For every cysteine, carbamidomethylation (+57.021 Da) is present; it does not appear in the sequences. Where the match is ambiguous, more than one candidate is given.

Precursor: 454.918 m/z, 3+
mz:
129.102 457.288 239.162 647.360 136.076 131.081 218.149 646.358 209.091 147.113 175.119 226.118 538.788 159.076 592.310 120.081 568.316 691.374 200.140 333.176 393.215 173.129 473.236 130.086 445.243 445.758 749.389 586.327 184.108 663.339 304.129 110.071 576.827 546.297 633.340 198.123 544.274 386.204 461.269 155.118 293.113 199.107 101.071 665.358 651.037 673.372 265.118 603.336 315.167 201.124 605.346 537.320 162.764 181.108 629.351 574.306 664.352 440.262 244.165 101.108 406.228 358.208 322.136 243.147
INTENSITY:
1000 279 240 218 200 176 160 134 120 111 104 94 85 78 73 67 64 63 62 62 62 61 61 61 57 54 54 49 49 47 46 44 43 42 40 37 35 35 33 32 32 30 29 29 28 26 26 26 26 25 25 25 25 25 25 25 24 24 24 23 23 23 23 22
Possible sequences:
  SAKADAKVMKDAK [99%]
Modifications: none
Theoretical neutral mass: 1361.7337 Da
Matched intensity: 47%
Backbone bonds with an ion: 11 of 12
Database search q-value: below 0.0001
Taxon: Homo sapiens
Order not fixed by the main ion series: S1-A2
Explained peaks:
  147.113 y1+
  218.149 y2+
  333.176 y3+
  461.269 y4+
  592.310 y5+
  691.374 y6+
  445.758 y8++
  538.788 y10++
  159.076 b2+
  358.208 b4+
  473.236 b5+
  544.274 b6+
  129.102 y1-H2O+
  130.086 y1-NH3+
  200.140 y2-H2O+
  201.124 y2-NH3+
  315.167 y3-H2O+
  574.306 y5-H2O+
  673.372 y6-H2O+
  629.351 y12-H2O++
  131.081 a2+
  386.204 int(AKAD)
  101.108 imm K

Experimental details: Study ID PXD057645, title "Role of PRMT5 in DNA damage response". The sample material stems from Homo sapiens. Conditions of this sample: treatment: untreated. Enzymatic digestion was performed using trypsin. Recorded with HCD fragmentation (instrument: Orbitrap Exploris 240).